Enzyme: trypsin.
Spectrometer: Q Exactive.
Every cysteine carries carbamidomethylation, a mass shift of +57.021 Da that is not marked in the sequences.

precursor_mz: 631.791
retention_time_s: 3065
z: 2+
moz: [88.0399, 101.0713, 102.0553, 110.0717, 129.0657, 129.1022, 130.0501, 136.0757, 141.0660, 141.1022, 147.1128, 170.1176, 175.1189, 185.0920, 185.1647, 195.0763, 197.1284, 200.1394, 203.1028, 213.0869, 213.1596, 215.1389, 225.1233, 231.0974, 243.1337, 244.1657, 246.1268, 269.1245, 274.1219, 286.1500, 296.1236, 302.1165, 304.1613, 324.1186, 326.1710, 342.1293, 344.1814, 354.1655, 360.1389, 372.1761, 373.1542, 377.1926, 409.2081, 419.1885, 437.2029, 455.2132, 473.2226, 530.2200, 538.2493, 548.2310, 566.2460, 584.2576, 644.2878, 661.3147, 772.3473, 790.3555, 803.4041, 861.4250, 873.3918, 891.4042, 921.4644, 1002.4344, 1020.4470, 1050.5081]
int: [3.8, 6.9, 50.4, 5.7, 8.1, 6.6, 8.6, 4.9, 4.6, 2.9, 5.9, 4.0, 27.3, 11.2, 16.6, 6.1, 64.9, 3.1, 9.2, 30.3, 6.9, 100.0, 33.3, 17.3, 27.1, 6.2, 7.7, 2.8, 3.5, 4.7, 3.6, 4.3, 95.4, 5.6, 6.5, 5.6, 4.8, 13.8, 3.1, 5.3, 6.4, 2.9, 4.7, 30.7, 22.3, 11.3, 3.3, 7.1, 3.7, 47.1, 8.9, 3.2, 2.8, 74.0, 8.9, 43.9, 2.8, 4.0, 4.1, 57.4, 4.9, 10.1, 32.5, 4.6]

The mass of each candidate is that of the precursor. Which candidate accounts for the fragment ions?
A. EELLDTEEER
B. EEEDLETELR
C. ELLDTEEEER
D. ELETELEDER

D; ELETELEDER.

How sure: confident, 99%
Fragment matches: 88.04 is immonium D; 102.06 is a1; 175.12 is y1; 203.10 is int(ET-CO); 213.09 is int(ET-H2O); 215.14 is a2; 225.12 is b2-H2O; 231.10 is int(ET); 243.13 is b2; 286.15 is y2-H2O; 304.16 is y2; 342.13 is int(ETE-H2O); 344.18 is a3; 354.17 is b3-H2O; 360.14 is int(ETE); 372.18 is b3; 419.19 is y3; 437.20 is y7-H2O^2; 455.21 is b4-H2O; 473.22 is b4; 530.22 is y4-H2O; 548.23 is y4; 584.26 is b5-H2O; 644.29 is y5-NH3; 661.31 is y5; 772.35 is y6-H2O; 790.36 is y6; 873.39 is y7-H2O; 891.40 is y7; 1002.43 is y8-H2O; 1020.45 is y8